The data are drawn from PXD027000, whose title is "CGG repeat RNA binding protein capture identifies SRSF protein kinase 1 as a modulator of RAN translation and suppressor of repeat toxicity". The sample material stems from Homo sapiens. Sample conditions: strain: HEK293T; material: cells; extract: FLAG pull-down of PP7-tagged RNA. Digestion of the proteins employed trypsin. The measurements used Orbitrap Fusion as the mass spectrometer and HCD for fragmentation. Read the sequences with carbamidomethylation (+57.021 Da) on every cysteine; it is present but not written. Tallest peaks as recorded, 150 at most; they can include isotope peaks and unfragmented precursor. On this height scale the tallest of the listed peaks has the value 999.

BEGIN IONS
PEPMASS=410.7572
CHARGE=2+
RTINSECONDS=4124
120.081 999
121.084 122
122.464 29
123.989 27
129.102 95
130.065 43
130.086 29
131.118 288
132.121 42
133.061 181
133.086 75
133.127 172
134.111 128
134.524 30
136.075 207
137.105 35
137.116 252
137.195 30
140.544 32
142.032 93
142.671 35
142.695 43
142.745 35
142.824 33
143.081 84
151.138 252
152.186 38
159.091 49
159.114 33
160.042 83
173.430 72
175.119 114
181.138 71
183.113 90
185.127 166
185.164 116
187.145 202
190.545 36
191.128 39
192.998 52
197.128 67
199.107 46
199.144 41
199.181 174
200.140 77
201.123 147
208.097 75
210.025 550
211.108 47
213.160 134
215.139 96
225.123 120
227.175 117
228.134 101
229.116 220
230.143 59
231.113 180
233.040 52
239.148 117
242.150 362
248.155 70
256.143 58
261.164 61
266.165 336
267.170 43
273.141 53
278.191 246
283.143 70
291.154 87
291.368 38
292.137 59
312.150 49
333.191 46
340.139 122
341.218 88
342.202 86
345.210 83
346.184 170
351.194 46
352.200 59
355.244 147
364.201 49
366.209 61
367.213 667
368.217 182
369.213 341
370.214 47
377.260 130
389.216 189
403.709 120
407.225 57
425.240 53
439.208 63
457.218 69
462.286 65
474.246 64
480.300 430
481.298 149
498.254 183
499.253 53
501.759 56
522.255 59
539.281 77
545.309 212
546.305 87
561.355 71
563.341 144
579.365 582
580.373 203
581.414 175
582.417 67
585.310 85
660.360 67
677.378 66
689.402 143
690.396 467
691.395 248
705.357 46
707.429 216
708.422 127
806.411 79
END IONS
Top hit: IQVLTDK(+4)
Confidence: 99%
Runners-up: none close
Modified residues: a SILAC label on K7
Molecular formula: C36H61[2H]4N9O12
Precursor error: -0.6 ppm
Share of listed intensity explained: 32%
Neutral mass: 819.500 Da
Order not shown by the fragments: none
Labelled peaks: {"133.127": "y1-H2O", "134.111": "y1-NH3", "151.138": "y1", "225.123": "b2-NH3", "242.150": "b2", "248.155": "y2-H2O", "266.165": "y2", "267.170": "y2 M+1", "341.218": "b3", "345.210": "y6-H2O++", "367.213": "y3", "368.217": "y3 M+1", "462.286": "y4-H2O", "480.300": "y4", "481.298": "y4 M+1", "561.355": "y5-H2O", "579.365": "y5", "580.373": "y5 M+1", "690.396": "y6-NH3", "691.395": "y6-NH3 M+1", "707.429": "y6"}